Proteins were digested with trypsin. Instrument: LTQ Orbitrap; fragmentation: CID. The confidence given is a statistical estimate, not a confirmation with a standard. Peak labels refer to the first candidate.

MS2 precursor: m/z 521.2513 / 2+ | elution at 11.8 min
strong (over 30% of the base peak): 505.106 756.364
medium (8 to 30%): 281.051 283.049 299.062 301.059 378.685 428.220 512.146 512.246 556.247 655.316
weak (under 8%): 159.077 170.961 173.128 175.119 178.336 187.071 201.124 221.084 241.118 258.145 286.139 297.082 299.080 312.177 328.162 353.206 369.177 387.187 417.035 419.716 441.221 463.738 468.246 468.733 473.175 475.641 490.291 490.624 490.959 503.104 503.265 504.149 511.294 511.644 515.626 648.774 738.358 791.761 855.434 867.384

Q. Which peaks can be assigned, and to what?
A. 175.119 y1 +R, 312.177 y2 +H, 441.221 y3 +E, 556.247 y4 +D, 655.316 y5 +V, 328.162 y5++, 756.364 y6 +T, 378.685 y6++, 855.434 y7 +V, 428.220 y7++, 463.738 y8++ +A, 187.071 b2 +DA, 286.139 b3 +V, 387.187 b4 +T, 867.384 b8, 738.358 y6-H2O, 369.177 b4-H2O, 468.246 b5-H2O, 159.077 a2, 258.145 a3, 512.246 prec-H2O++, 173.128 internal-VT-CO, 201.124 internal-VT

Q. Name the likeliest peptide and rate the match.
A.
1. DAVTVDEHR	99%

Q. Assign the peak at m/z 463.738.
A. m/z: 463.738 | Ion: y8++ | Description: the last 8 residues (AVTVDEHR), charge 2+